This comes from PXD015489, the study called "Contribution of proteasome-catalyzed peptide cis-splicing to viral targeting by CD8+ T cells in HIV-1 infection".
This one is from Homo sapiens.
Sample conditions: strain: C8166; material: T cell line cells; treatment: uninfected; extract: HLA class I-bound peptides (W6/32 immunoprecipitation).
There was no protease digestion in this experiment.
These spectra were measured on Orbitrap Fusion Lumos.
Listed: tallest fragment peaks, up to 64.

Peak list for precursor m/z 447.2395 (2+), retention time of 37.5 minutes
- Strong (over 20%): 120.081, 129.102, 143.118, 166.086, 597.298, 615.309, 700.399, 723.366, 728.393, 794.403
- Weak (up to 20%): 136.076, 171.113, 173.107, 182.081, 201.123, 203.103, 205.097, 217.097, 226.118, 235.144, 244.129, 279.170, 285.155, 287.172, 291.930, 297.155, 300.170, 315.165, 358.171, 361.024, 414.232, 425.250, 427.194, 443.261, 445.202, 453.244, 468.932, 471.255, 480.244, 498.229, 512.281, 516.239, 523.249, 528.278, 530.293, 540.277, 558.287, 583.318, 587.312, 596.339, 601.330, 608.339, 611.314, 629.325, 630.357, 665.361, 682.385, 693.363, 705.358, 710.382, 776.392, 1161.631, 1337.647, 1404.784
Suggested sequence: VADKGGSIF [0.99]
Monoisotopic mass: 892.4654 Da; Share of listed intensity explained: 71%; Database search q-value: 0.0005
Peak identities:
120.081	imm(F)
143.118	a2
166.086	y1
171.113	b2
201.123	int SI
244.129	int DK
279.170	y2
315.165	int ADK
358.171	int DKGG
414.232	b4
443.261	a5
453.244	b5-H2O
471.255	b5
480.244	y5
528.278	b6
587.312	a7
597.298	b7-H2O
608.339	y6
615.309	b7
700.399	a8
705.358	y7-H2O
710.382	b8-H2O
723.366	y7
728.393	b8
776.392	y8-H2O
794.403	y8